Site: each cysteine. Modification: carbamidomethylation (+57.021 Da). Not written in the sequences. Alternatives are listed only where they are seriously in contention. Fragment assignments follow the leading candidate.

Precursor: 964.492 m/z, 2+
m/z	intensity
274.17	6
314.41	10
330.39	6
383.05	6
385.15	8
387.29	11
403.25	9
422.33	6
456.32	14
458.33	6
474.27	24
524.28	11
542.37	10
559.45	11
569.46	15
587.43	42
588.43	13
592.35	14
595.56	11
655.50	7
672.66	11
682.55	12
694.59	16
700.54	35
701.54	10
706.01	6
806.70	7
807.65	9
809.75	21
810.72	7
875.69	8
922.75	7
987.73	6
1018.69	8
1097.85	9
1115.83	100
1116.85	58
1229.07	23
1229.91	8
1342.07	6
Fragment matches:
- 422.33: y3+ +DCK
- 592.35: y5+ +AV
- 806.70: y7+ +TI
- 1018.69: y9+ +PD
- 1115.83: y10+ +P
- 1229.07: y11+ +I
- 1342.07: y12+ +I
- 274.17: b3+ +SGE
- 403.25: b4+ +E
- 474.27: b5+ +A
- 587.43: b6+ +L
- 700.54: b7+ +I
- 385.15: b4-H2O+
- 456.32: b5-H2O+
- 569.46: b6-H2O+
- 682.55: b7-H2O+
- 559.45: a6+
- 672.66: a7+
- 588.43: b6+ isotope
- 701.54: b7+ isotope
- 1116.85: y10+ isotope
- 1229.91: y11+ isotope
Suggested sequence: SGEEALIIPPDTIAVDCK (very strong)
Mods: only the fixed ones
Elemental formula: C83H138N20O30S
Intensity explained: 72%
Bonds covered: 10 of 17
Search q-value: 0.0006
Residues whose order the peaks leave open: S1-E3, P10-D11, T12-I13, A14-V15, D16-K18

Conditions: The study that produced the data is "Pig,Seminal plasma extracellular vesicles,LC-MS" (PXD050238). Sample origin: Sus scrofa domesticus. Extracellular vesicles isolated from seminal plasma by differential ultracentrifugation and 0.22 µm filtration; lysed in 8 M urea, reduced, alkylated, trypsin-digested by FASP; C18 nano-LC with 12-step separation on Orbitrap Fusion, data-dependent MS/MS. Digestion protease: trypsin. Precursors were fragmented using HCD; instrument: Orbitrap Fusion. Fragments were measured at unit resolution, so match them within 0.5 m/z.